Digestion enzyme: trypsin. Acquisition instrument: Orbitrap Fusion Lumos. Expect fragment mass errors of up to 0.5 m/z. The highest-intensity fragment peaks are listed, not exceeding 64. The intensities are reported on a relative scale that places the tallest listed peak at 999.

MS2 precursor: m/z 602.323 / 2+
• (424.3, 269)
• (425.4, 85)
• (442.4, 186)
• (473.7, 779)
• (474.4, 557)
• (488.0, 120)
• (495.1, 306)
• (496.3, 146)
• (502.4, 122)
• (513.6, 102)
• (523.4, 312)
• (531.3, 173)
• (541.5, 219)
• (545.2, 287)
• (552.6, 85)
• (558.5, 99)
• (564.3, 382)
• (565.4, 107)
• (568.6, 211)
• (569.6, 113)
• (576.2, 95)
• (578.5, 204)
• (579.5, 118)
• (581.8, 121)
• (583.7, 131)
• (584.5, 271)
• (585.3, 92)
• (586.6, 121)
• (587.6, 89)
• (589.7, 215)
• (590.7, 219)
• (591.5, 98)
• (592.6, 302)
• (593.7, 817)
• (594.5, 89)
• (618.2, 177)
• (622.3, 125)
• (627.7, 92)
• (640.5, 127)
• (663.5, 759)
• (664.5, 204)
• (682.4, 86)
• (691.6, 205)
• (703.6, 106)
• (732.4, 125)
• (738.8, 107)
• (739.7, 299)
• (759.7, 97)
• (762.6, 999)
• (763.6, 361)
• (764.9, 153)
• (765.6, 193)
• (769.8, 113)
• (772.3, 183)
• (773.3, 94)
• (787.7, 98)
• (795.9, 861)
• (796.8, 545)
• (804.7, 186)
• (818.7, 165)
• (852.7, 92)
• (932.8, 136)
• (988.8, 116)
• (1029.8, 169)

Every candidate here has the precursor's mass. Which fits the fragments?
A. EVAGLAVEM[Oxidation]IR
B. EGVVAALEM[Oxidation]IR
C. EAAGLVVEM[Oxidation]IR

C, EAAGLVVEM[Oxidation]IR.

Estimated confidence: confident
Fragment annotation:
y(6): 762.6
parent-H2O^2: 593.7
y(5): 663.5
y(4): 564.3
y(6) M+1: 763.6
b(6)-H2O: 523.4
b(5)-H2O: 424.3
b(6): 541.5
y(5) M+1: 664.5
b(5): 442.4
y(8): 932.8
b(7): 640.5
y(4) M+1: 565.4
b(5)-H2O M+1: 425.4